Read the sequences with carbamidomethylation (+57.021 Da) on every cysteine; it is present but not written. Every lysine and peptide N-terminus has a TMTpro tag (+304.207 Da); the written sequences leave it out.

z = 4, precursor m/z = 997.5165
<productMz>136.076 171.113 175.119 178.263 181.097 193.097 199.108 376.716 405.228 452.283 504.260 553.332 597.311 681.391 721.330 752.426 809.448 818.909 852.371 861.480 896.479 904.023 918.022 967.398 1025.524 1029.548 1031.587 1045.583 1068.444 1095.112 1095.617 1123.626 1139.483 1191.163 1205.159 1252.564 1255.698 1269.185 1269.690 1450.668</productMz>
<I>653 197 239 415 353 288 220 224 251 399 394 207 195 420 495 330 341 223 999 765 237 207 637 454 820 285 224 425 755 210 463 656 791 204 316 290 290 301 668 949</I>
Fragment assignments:
| m/z | ion |
|---|---|
| 136.076 | imm(Y) |
| 171.113 | int(LG) |
| 175.119 | y1 |
| 181.097 | int(PT-H2O) |
| 199.108 | int(PT) |
| 452.283 | b1 |
| 553.332 | b2 |
| 681.391 | b3 |
| 721.330 | y6 |
| 752.426 | b4 |
| 809.448 | b5 |
| 852.371 | y7 |
| 861.480 | b14^2+ |
| 896.479 | b6 |
| 918.022 | b15^2+ |
| 967.398 | y8 |
| 1025.524 | b7 |
| 1045.583 | b18^2+ |
| 1068.444 | y9 |
| 1095.112 | b19^2+ |
| 1095.617 | b19^2+ isotope |
| 1123.626 | b20^2+ |
| 1139.483 | y10 |
| 1205.159 | b21^2+ |
| 1252.564 | y11 |
| 1269.185 | b22^2+ |
| 1269.690 | b22^2+ isotope |
| 1450.668 | y13 |
Sequence: FTQAGSEVSALLGRIPSAVGYQPTLATDMGTMQER
Confidence: 99%
Monoisotopic mass: 3986.0202 Da
Precursor mass error: +4.2 ppm
Share of listed intensity explained: 81%
Precursor neutral mass: 3986.037 Da
Order not shown by the fragments: V8-R14, P16-A18, P23-T24, G30-E34

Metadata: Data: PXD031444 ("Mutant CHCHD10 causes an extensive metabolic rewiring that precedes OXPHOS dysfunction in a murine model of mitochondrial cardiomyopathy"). Taxon: Mus musculus. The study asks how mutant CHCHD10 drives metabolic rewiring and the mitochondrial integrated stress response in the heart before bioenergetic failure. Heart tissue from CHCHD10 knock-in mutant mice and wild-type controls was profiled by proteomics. Enzymatic digestion was performed using trypsin. Recorded with HCD fragmentation (instrument: Orbitrap Fusion Lumos).